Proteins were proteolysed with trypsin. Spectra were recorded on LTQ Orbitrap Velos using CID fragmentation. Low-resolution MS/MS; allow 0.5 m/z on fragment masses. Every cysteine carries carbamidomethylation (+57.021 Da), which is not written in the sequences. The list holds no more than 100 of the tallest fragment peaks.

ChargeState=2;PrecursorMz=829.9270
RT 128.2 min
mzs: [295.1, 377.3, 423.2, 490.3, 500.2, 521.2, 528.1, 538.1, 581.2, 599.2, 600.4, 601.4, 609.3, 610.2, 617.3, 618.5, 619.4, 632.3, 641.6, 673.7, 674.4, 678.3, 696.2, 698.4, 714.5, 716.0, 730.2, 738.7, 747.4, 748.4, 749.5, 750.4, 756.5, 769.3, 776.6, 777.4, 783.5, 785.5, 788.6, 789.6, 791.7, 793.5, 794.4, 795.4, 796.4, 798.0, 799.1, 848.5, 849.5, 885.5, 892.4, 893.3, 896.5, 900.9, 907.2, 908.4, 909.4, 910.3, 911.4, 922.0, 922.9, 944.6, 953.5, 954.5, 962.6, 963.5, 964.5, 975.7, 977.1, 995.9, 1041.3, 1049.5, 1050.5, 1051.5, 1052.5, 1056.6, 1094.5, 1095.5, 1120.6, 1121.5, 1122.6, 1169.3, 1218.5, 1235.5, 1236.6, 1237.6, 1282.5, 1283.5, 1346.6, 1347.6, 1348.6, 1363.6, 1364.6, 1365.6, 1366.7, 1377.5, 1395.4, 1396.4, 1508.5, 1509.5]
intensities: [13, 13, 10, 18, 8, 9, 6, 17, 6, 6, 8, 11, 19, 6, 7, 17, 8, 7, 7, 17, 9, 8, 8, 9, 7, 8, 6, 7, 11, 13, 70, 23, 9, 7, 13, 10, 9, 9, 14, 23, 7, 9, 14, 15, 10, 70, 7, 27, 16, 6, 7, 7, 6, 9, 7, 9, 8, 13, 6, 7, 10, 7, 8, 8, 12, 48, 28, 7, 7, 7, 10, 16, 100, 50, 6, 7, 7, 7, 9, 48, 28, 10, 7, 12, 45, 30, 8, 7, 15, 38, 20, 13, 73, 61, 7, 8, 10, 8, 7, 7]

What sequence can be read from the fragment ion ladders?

Precursor neutral mass is 1657.839 Da (m/z 829.9270, charge state 2+).

The y-ion series, read from the C-terminus, with a start of 19.018 (water plus a proton):
y? 377.3: +358.3 = a gap, left open
y? 490.3: +113.0 = L/I
y? 618.5: +128.2 = K/Q
y? 749.5: +131.0 = M
y? 848.5: +99.0 = V
y? 963.5: +115.0 = D
y? 1050.5: +87.0 = S
y? 1121.5: +71.0 = A
y? 1236.6: +115.1 = D
y? 1364.6: +128.0 = K/Q
The whole peptide (MH+) lies 294.2 above the last y ion, matching maybe F + F, or F + M(+15.99), or M + Y, or M(+15.99) + M(+15.99); order not shown

b ladder from the N-terminus, baseline proton = 1.007:
b2 295.1: +294.1 = maybe F + F, or F + M(+15.99), or M + Y, or M(+15.99) + M(+15.99); order not shown
b3 423.2: +128.1 = K/Q
b4 538.1: +114.9 = D
b5 609.3: +71.2 = A
b6 696.2: +86.9 = S
b8 910.3: +214.1 = maybe D + V, or L/I + T; order not shown
b9 1041.3: +131.0 = M
b10 1169.3: +128.0 = K/Q
b11 1282.5: +113.2 = L/I
b12 1395.4: +112.9 = L/I
From the last b ion to the whole peptide (MH+ - H2O): 245.4 = maybe M + N; order not shown

These singly charged ions give only part of the sequence: <294.1>(K/Q)DASDVM(K/Q)LL<245.4>. L stands for leucine or isoleucine, which have the same mass.

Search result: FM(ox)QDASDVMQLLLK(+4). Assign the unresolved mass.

Gap 294.1 -> FM(ox) (294.104)
Gap 245.4 -> LK(+4) (245.204)
Calculated mass 1657.836 Da; observed 1657.839 Da.

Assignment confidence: almost certain
Peaks accounted for: [(295.1, "b2"), (377.3, "y3"), (423.2, "b3"), (490.3, "y4"), (521.2, "b4-17"), (538.1, "b4"), (581.2, "a5"), (600.4, "y5-18"), (609.3, "b5"), (610.2, "b5 isotope"), (618.5, "y5"), (619.4, "y5 isotope"), (678.3, "b6-18"), (696.2, "b6"), (749.5, "y6"), (750.4, "y6 isotope"), (756.5, "y13^2"), (848.5, "y7"), (849.5, "y7 isotope"), (892.4, "b8-18"), (893.3, "b8-17"), (910.3, "b8"), (911.4, "b8 isotope"), (963.5, "y8"), (964.5, "y8 isotope"), (1041.3, "b9"), (1050.5, "y9"), (1051.5, "y9 isotope"), (1121.5, "y10"), (1122.6, "y10 isotope"), (1169.3, "b10"), (1218.5, "y11-18"), (1236.6, "y11"), (1237.6, "y11 isotope"), (1282.5, "b11"), (1283.5, "b11 isotope"), (1364.6, "y12"), (1365.6, "y12 isotope"), (1377.5, "b12-18"), (1395.4, "b12"), (1396.4, "b12 isotope")]